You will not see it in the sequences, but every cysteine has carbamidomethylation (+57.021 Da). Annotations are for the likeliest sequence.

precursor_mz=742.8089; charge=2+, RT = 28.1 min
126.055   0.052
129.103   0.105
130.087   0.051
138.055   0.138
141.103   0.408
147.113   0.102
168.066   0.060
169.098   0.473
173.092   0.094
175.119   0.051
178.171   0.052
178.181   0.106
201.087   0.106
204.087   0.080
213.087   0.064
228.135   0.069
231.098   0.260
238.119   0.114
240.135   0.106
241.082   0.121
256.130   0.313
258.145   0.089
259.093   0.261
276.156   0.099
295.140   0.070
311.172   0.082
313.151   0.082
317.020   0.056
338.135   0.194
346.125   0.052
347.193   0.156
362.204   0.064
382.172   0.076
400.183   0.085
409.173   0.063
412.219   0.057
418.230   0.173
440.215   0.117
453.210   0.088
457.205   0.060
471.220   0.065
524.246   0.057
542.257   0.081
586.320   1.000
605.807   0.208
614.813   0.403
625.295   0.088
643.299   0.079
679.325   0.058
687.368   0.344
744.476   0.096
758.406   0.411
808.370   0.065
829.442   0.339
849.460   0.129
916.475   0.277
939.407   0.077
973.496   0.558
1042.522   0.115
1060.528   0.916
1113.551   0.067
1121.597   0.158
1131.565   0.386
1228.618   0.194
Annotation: 201.087 is b2, 129.103 is y1-H2O, 147.113 is y1, 173.092 is a2, 939.407 is y9, 808.370 is y8, 362.204 is y4, 679.325 is y7, 130.087 is y1-NH3
Sequence: AESEEMETSQ[Deamidated]AGSK (medium, 75%)

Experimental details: Sample details: organism: Mus musculus; material: brain; treatment: hexosaminidase. The peptides come from proteins digested with trypsin. Tandem mass spectra were obtained on Orbitrap Fusion Lumos by means of HCD fragmentation.